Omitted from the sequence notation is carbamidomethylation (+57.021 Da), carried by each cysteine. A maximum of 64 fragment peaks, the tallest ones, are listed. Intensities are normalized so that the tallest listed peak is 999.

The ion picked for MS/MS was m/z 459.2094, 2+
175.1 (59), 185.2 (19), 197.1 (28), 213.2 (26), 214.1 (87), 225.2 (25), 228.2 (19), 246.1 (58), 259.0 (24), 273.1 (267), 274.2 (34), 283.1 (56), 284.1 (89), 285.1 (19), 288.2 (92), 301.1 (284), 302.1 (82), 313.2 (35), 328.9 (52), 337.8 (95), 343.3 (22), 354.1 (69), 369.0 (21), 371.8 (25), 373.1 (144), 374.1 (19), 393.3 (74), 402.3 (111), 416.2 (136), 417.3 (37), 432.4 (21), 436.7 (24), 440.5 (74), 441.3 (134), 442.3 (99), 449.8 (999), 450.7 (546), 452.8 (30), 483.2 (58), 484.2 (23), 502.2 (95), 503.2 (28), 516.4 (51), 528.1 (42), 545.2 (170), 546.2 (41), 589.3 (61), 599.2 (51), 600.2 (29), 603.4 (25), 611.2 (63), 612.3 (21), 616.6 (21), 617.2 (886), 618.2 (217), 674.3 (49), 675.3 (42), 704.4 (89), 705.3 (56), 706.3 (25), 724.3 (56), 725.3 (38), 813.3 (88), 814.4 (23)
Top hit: NWDEPTR
Estimated confidence: very likely, 95%
Precursor mass error: +0.4 ppm; Backbone bonds with an ion: 5 of 6; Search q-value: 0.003; Protein: Fructose-1,6-bisphosphatase, cytosolic (KP509_30G031700, A0A8T2R3A9); Order taken from the database: P5-T6
Explained peaks: 175.1 (y1), 273.1 (a2), 283.1 (b2-H2O), 284.1 (b2-NH3), 301.1 (b2), 373.1 (y3), 374.1 (y3 M+1), 402.3 (y6++), 416.2 (b3), 417.3 (b3 M+1), 449.8 (precursor-H2O++), 502.2 (y4), 503.2 (y4 M+1), 528.1 (b4-NH3), 545.2 (b4), 546.2 (b4 M+1), 599.2 (y5-H2O), 617.2 (y5), 618.2 (y5 M+1)

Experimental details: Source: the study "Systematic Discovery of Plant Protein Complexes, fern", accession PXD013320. The sample material stems from Ceratopteris richardii. Sample details: run type: fraction series; material: frond extract; extract: native extract, size exclusion chromatography. Digested with trypsin. The instrument in this experiment was Orbitrap Fusion. Fragment m/z values are accurate only to about 0.5.